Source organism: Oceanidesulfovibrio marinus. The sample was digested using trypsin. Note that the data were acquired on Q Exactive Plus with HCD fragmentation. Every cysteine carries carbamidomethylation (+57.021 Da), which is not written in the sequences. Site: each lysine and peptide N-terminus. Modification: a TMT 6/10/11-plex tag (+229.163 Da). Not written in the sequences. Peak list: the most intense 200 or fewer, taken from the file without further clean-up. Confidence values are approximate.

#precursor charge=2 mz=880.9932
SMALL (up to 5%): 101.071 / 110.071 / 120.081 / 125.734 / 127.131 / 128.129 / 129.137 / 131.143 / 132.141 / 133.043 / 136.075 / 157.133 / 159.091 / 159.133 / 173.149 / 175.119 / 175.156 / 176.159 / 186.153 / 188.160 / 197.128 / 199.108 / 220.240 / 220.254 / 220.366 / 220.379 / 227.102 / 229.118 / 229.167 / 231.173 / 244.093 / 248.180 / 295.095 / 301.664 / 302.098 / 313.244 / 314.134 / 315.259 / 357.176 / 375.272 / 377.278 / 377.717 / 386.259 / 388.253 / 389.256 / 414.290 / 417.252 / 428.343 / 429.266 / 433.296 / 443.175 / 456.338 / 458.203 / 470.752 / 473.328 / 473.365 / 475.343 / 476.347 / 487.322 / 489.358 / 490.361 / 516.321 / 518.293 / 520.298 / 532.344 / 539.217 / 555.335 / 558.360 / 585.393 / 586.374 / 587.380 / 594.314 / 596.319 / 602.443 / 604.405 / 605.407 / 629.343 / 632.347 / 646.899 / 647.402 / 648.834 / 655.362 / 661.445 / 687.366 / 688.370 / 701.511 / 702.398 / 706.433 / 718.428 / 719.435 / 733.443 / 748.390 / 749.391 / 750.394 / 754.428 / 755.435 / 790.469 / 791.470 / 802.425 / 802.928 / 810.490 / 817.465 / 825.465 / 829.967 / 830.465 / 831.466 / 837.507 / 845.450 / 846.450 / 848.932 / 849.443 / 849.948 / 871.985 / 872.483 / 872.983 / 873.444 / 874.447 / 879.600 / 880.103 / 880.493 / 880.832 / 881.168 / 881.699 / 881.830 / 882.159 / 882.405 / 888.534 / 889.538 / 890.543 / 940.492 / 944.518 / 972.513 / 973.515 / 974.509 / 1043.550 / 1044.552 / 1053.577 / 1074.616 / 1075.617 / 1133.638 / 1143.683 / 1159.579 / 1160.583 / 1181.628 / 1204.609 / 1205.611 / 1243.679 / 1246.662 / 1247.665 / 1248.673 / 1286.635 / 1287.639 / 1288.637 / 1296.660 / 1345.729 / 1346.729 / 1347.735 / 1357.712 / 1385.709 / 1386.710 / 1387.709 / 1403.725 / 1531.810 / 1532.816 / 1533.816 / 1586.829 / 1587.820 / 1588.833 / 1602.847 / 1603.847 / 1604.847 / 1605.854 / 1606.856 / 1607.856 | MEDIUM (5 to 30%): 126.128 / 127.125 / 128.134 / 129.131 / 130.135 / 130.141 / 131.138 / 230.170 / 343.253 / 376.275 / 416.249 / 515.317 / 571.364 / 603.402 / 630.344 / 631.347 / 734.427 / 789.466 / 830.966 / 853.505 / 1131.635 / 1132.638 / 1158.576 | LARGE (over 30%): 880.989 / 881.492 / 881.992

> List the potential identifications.
WVDGWVADQVK (prob. 99%)

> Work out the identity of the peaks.
Imm-Q (101.071), reporter ion (126.128), reporter ion (127.125), reporter ion (127.131), reporter ion (128.129), reporter ion (128.134), reporter ion (129.131), reporter ion (129.137), reporter ion (130.135), reporter ion (130.141), reporter ion (131.138), reporter ion (131.143), reporter ion+i (132.141), Imm-W (159.091), tag ion (230.170), tag ion+i (231.173), internal DQ (244.093), y1 (376.275), y1+i (377.278), a1 (388.253), a1+i (389.256), b1 (416.249), b1+i (417.252), internal VDGW (458.203), y2 (475.343), y2+i (476.347), a2 (487.322), b2 (515.317), b2+i (516.321), y3-H2O (585.393), y3-NH3 (586.374), y3-NH3+i (587.380), y3 (603.402), y3+i (604.405), y3+2i (605.407), b3 (630.344), b3+i (631.347), b3+2i (632.347), b4 (687.366), b4+i (688.370), y4 (718.428), y4+i (719.435), y5 (789.466), y5+i (790.469), y5+2i (791.470), a5 (845.450), a5+i (846.450), p-H2O(2+) (871.985), p-H2O(2+)+i (872.483), p-H2O(2+)+2i (872.983), b5 (873.444), b5+i (874.447), p(2+) (880.989), p(2+)+i (881.492), p(2+)+2i (881.992), y6 (888.534), y6+i (889.538), y6+2i (890.543), a6 (944.518), b6 (972.513), b6+i (973.515), b7 (1043.550), b7+i (1044.552), y7 (1074.616), y7+i (1075.617), y8 (1131.635), y8+i (1132.638), y8+2i (1133.638), b8 (1158.576), b8+i (1159.579), b8+2i (1160.583), y9 (1246.662), y9+i (1247.665), y9+2i (1248.673), b9 (1286.635), b9+i (1287.639), b9+2i (1288.637), y10 (1345.729), y10+i (1346.729), y10+2i (1347.735), a10 (1357.712), b10 (1385.709), b10+i (1386.710), b10+2i (1387.709)

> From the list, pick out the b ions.
b1, b2, b3, b4, b5, b6, b7, b8, b9 and b10.

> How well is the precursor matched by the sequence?
The deviation from the calculated m/z of 880.9904 is +3.1 ppm.